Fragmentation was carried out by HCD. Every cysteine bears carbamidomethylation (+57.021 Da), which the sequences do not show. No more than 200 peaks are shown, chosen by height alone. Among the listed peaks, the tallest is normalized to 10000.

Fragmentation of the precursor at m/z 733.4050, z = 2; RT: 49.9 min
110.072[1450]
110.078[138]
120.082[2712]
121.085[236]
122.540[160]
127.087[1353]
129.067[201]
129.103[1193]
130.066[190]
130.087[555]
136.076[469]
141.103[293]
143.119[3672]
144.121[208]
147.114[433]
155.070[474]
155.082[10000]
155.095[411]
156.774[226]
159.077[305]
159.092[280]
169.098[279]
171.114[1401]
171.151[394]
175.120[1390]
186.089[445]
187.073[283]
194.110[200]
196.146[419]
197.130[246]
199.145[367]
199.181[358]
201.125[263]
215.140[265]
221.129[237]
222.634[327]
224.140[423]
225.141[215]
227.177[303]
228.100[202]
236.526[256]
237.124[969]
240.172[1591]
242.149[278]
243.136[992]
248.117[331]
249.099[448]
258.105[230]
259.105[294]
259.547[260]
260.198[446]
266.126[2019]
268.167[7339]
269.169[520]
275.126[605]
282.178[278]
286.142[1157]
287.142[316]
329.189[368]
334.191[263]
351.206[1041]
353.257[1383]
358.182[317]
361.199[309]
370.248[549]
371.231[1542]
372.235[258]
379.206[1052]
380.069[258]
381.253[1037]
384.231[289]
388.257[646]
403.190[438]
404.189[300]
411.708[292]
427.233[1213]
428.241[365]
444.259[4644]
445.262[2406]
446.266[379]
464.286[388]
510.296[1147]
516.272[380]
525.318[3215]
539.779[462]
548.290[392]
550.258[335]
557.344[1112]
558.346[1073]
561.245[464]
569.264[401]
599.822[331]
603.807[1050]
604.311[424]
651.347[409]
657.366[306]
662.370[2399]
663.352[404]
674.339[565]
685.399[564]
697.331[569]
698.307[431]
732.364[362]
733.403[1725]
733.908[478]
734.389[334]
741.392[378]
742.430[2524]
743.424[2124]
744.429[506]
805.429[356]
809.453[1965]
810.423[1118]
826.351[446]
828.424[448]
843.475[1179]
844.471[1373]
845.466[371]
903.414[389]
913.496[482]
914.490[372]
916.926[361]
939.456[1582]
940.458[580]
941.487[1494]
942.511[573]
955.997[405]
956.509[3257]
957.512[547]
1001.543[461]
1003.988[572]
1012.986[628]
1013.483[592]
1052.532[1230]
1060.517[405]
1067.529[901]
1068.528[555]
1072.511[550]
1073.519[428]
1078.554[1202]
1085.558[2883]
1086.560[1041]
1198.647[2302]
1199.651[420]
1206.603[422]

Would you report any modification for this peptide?
Nope.

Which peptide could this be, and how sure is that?
PGILEFFHHQLK
Reliability: 99%
Alternative assignments: none in contention

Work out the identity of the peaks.
147.11 = y1; 260.20 = y2; 388.26 = y3; 525.32 = y4; 662.37 = y5; 809.45 = y6; 956.51 = y7; 1085.56 = y8; 1198.65 = y9; 599.82 = y9²⁺; 155.08 = b2; 268.17 = b3; 381.25 = b4; 510.30 = b5; 657.37 = b6; 941.49 = b8; 1078.55 = b9; 539.78 = b9²⁺; 1206.60 = b10; 603.81 = b10²⁺; 129.10 = y1-H2O; 130.09 = y1-NH3; 370.25 = y3-H2O; 371.23 = y3-NH3; 1067.53 = y8-H2O; 651.35 = b11-H2O²⁺; 127.09 = a2; 240.17 = a3; 353.26 = a4; 913.50 = a8; 733.40 = precursor²⁺; 143.12 = int. GI-CO; 171.11 = int. GI; 199.18 = int. IL-CO; 215.14 = int. LE-CO; 227.18 = int. IL; 242.15 = int. QL; 243.14 = int. LE; 266.13 = int. HQ; 275.13 = int. HH; 516.27 = int. HHQL; 550.26 = int. FHHQ; 561.25 = int. EFFH; 569.26 = int. FFHH; 110.07 = imm(H); 120.08 = imm(F); 121.09 = imm(F) iso1; 144.12 = int. GI-CO iso1; 269.17 = b3 iso1; 372.24 = y3-NH3 iso1; 604.31 = b10²⁺ iso1; 733.91 = precursor²⁺ iso1; 957.51 = y7 iso1; 1068.53 = y8-H2O iso1; 1086.56 = y8 iso1; 1199.65 = y9 iso1

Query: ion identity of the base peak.
It is b2 at m/z 155.082: the first 2 residues (PG), charge 1+.

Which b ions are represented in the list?
b2, b3, b4, b5, b6, b8, b9 and b10.

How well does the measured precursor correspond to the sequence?
By calculation the m/z is 733.4012, which means an error of +5.2 ppm.

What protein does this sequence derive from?
Cytoplasmic FMR1-interacting protein 1 (CYFIP1, Q7L576), residues 970 to 981; the same sequence is also encoded elsewhere (other genes: 1).